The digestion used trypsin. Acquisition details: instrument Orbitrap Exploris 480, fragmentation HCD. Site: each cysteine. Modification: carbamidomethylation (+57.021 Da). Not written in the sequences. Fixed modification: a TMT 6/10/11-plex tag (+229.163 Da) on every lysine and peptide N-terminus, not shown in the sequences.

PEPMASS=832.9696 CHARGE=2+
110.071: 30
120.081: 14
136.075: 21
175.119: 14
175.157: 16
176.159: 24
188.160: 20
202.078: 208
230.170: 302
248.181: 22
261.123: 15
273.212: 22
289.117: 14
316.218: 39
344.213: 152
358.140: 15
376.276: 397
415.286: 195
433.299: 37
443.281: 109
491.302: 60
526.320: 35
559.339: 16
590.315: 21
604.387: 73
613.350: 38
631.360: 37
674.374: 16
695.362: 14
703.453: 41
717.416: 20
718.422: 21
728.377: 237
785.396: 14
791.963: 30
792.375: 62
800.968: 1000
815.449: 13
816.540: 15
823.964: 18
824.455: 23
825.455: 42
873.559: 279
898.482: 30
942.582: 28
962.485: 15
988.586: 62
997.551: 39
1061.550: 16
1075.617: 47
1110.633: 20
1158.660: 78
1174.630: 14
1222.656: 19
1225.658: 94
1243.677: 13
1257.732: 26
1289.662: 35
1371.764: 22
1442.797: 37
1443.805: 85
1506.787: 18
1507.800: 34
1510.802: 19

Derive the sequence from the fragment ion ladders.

Since the precursor at m/z 832.9696 has charge 2+, its neutral mass is 1663.925 Da.

y series, read from the C-terminus, beginning at water plus a proton (19.018):
y1 376.276: +357.258 = K(+229.16)
y2 491.302: +115.026 = D
y3 604.387: +113.085 = L/I
y4 703.453: +99.066 = V
y5 816.540: +113.087 = L/I
y6 873.559: +57.019 = G
y7 988.586: +115.027 = tentatively D
y8 1075.617: +87.031 = S
y9 1222.656: +147.039 = M(+15.99)
Going from the last y ion to the whole peptide (MH+): 442.28 = a mass that would fit G + R, or N + V, after taking off the terminal +229.16

b ladder as read from the N-terminus, with a proton (1.007) as the base:
b1 344.213: +343.206 = N with the terminal +229.16
b2 443.281: +99.068 = V
b3 590.315: +147.034 = M(+15.99)
b5 792.375: +202.060 = a mass that would fit A + M, or D + S
b7 962.485: +170.110 = a mass that would fit A + V, or G + L/I
b8 1061.550: +99.065 = V
b9 1174.630: +113.080 = L/I
b10 1289.662: +115.032 = D
From the last b ion to the whole peptide (MH+, less water): 357.26 = K(+229.16)

Result: NVM(ox)S[115.027]GLVLDK, incomplete where a mass is shown. Each L may be isoleucine.

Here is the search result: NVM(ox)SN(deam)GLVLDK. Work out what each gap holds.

- N(deam): calculated 115.027, observed 115.027
Total: 1663.922 Da calculated, 1663.925 Da from the precursor.

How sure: very high
Peaks accounted for: 800.968 precursor-64^2+, 376.276 y1, 230.170 tag ion, 873.559 y6, 728.377 b5-64, 415.286 a2, 344.213 b1, 443.281 b2, 1225.658 b10-64, 1158.660 y9-64, 604.387 y3, 792.375 b5, 988.586 y7, 491.302 y2, 1075.617 y8, 703.453 y4, 316.218 a1, 997.551 b8-64, 613.350 b4-64, 1289.662 b10, 526.320 b3-64, 898.482 b7-64, 1257.732 y10-64, 824.455 precursor-17^2+, 590.315 b3, 1110.633 b9-64, 1222.656 y9, 823.964 precursor-18^2+, 1061.550 b8, 816.540 y5, 962.485 b7, 785.396 b6-64, 1174.630 b9